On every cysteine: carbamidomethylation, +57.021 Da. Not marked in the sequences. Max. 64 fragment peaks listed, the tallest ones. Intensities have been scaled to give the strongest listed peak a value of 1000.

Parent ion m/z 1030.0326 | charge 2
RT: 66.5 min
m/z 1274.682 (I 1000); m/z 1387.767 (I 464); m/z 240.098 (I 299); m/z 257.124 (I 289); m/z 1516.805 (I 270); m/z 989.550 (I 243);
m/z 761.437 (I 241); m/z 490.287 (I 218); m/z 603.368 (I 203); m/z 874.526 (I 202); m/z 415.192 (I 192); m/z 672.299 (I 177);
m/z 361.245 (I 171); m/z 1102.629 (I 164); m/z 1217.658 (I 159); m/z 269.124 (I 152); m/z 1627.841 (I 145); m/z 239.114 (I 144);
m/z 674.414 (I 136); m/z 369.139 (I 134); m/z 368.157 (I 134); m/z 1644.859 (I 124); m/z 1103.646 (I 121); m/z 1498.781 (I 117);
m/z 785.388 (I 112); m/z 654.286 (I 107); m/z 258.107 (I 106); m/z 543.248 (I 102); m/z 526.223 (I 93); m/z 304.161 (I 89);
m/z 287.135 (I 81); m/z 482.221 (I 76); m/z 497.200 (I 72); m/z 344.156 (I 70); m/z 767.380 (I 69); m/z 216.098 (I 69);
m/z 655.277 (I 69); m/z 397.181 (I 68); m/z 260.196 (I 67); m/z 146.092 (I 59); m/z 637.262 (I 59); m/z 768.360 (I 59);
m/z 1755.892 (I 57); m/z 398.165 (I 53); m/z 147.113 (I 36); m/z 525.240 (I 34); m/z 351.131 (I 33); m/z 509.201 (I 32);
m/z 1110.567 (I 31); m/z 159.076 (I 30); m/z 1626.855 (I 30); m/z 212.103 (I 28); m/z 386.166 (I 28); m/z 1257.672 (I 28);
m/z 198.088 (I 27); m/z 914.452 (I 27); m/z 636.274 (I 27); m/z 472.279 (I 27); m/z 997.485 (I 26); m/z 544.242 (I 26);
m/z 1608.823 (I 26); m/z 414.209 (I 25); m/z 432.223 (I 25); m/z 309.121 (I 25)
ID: ASQQQELGDLDLSALETLK (confident, 99%)
Modified residues: none | Formula: C87H147N23O34 | Error: +1.2 ppm | Matched intensity: 85%
What each peak is: 147.113 (y1+), 159.076 (b2+), 198.088 (internal SQ-H2O), 216.098 (internal SQ), 240.098 (internal QE-H2O), 257.124 (internal QQ), 258.107 (internal QE), 260.196 (y2+), 269.124 (b3-H2O+), 287.135 (b3+), 344.156 (internal SQQ), 361.245 (y3+), 368.157 (internal QQE-H2O), 386.166 (internal QQE), 397.181 (b4-H2O+), 398.165 (b4-NH3+), 415.192 (b4+), 472.279 (y4-H2O+), 490.287 (y4+), 525.240 (b5-H2O+), 526.223 (b5-NH3+), 543.248 (b5+), 603.368 (y5+), 654.286 (b6-H2O+), 672.299 (b6+), 674.414 (y6+), 761.437 (y7+), 768.360 (b7-NH3+), 785.388 (b7+), 874.526 (y8+), 989.550 (y9+), 1102.629 (y10+), 1103.646 (y10+ 13C), 1217.658 (y11+), 1274.682 (y12+), 1387.767 (y13+), 1498.781 (y14-H2O+), 1516.805 (y14+), 1626.855 (y15-H2O+), 1627.841 (y15-NH3+), 1644.859 (y15+), 1755.892 (y16-NH3+)

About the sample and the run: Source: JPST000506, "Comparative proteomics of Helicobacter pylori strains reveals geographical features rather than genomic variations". The protein sample was treated with trypsin for digestion.